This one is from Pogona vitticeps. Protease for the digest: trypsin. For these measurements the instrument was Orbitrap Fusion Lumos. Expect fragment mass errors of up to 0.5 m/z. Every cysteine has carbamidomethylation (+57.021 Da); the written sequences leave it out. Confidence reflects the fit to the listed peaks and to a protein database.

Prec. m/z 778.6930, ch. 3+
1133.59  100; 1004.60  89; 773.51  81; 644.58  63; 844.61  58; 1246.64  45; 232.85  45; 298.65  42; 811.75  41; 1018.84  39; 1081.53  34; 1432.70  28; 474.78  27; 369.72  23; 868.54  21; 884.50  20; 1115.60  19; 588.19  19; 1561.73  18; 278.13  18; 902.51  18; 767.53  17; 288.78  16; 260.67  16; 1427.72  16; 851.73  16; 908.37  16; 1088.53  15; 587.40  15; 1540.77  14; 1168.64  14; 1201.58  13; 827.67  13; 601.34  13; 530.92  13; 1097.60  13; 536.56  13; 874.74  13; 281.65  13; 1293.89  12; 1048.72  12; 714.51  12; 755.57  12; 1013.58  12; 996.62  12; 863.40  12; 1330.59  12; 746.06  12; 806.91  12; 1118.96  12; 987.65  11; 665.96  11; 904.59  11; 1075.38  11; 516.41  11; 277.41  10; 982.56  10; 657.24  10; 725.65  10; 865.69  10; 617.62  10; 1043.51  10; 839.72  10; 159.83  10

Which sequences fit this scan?
1) CHAFEKEWLECAEGIGELR 0.99

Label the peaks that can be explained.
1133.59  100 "y10"; 1004.60  89 "y9"; 773.51  81 "y7 or b6"; 644.58  63 "y6"; 844.61  58 "y8"; 1246.64  45 "y11"; 232.85  45 "?"; 298.65  42 "?"; 811.75  41 "?"; 1018.84  39 "y17^2"; 1081.53  34 "?"; 1432.70  28 "y12"; 474.78  27 "?"; 369.72  23 "?"; 868.54  21 "?"; 884.50  20 "b7-H2O"; 1115.60  19 "?"; 588.19  19 "?"; 1561.73  18 "b12 or y13"; 278.13  18 "?"; 902.51  18 "b7"; 767.53  17 "?"; 288.78  16 "?"; 260.67  16 "?"; 1427.72  16 "?"; 851.73  16 "?"; 908.37  16 "?"; 1088.53  15 "b8"; 587.40  15 "y5"; 1540.77  14 "?"; 1168.64  14 "?"; 1201.58  13 "b9"; 827.67  13 "?"; 601.34  13 "?"; 530.92  13 "?"; 1097.60  13 "?"; 536.56  13 "?"; 874.74  13 "b14^2"; 281.65  13 "?"; 1293.89  12 "?"; 1048.72  12 "?"; 714.51  12 "?"; 755.57  12 "y7-H2O or b6-H2O"; 1013.58  12 "?"; 996.62  12 "?"; 863.40  12 "?"; 1330.59  12 "b10"; 746.06  12 "b11^2"; 806.91  12 "?"; 1118.96  12 "?"; 987.65  11 "?"; 665.96  11 "b10^2"; 904.59  11 "?"; 1075.38  11 "?"; 516.41  11 "b4"; 277.41  10 "?"; 982.56  10 "?"; 657.24  10 "?"; 725.65  10 "y18^3"; 865.69  10 "b14-H2O^2"; 617.62  10 "?"; 1043.51  10 "?"; 839.72  10 "?"; 159.83  10 "?"